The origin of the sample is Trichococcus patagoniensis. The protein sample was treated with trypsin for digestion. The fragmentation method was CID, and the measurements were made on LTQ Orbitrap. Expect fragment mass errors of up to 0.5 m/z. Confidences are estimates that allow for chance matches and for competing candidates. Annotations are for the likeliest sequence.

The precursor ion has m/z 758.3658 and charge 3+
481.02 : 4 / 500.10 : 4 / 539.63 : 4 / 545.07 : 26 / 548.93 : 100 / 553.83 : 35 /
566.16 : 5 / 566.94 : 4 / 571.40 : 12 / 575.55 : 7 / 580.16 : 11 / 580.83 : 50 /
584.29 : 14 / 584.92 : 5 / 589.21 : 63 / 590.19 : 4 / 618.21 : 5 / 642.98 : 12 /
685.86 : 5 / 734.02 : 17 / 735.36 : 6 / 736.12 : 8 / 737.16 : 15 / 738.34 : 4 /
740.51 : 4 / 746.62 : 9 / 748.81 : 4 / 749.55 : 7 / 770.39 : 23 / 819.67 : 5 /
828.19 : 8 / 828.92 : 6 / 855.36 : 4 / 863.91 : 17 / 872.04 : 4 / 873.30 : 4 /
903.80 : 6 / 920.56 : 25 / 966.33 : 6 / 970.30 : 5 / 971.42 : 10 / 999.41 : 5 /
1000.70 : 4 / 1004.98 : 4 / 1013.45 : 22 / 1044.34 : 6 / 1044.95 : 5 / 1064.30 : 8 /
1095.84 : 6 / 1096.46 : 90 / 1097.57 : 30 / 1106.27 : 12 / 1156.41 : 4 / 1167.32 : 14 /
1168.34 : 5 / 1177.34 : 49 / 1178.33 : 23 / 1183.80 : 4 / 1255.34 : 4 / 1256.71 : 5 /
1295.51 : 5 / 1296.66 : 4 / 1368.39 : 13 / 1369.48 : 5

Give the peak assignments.
y5: 618.21
y8: 999.41
y9: 1096.46
y9 2+: 548.93
y10: 1167.32
y10 2+: 584.29
y12: 1295.51
y14 2+: 770.39
y17 2+: 903.80
y19 2+: 1000.70
y20 2+: 1044.34
b8: 734.02
b12: 1106.27
b12 2+: 553.83
b13: 1177.34
b13 2+: 589.21
b16 2+: 746.62
b17 2+: 828.19
b18 2+: 863.91
b19 2+: 920.56
b20 2+: 1013.45
b13-H2O 2+: 580.16
b12-NH3 2+ or b12-H2O 2+: 545.07
y9 M+1: 1097.57
y10 M+1: 1168.34
b13 M+1: 1178.33
y12 M+1: 1296.66

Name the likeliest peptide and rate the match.
#1 ANSGHPGLPM[+15.9949]GAAPM[+15.9949]AYALWTK	99%

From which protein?
Transketolase (C8U37_11523, A0A2T5IGH8), residues 27 to 48 (not unique: other genes encoding it, 2).

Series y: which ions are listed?
y5, y8, y9, y10, y12, y14, y17, y19 and y20.

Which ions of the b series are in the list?
b8, b12, b13, b16, b17, b18, b19 and b20.